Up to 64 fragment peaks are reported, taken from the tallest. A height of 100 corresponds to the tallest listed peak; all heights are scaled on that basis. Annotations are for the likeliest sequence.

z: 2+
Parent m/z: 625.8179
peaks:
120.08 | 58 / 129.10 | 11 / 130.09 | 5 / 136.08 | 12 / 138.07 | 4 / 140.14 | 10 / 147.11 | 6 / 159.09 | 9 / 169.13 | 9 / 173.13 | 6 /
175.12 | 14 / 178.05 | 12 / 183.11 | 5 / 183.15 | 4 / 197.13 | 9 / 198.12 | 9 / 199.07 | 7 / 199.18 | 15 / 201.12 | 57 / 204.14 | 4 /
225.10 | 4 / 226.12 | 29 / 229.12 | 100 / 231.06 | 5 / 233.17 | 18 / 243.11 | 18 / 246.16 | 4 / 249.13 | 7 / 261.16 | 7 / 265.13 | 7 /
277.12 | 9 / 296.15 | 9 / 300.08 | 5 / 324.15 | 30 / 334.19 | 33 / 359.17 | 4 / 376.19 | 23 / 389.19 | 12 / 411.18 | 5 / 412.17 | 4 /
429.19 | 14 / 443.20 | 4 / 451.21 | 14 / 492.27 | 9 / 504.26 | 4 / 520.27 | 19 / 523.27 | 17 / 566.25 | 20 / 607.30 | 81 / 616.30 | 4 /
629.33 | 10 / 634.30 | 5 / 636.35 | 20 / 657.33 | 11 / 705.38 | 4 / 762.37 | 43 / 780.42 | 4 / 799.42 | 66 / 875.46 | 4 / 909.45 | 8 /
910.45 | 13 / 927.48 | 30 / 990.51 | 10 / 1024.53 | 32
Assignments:
mz,ion
120.08,immonium F
159.09,immonium W
201.12,a(2)
225.10,y(2)-H2O
229.12,b(2)
243.11,y(2)
334.19,internal-PVH
376.19,b(3)
411.18,y(3)-H2O
429.19,y(3)
520.27,internal-PVHW
566.25,y(4)
657.33,internal-PVHWH
762.37,y(6)
875.46,y(7)
Possible peptides:
* VEFLPVHWHS (confidence 99%)
Chemical formula: C61H83N15O14
Intensity explained: 40%
Bonds covered: 6 of 9
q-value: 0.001
Neutral mass: 1249.621 Da
Specificity: one end was not made by the enzyme
Stretches of unproven order: V1-E2, P5-V6, H9-S10

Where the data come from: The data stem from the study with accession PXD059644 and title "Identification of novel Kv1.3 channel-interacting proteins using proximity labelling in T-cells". Sample origin: Homo sapiens. Sample details: strain: Jurkat clone E6-1; material: cells; medium: RPMI-1640 with 10% FBS. Proteins were digested with trypsin. What were the spectra measured on? Q Exactive. Note that fragments of known charge are reported as if singly charged.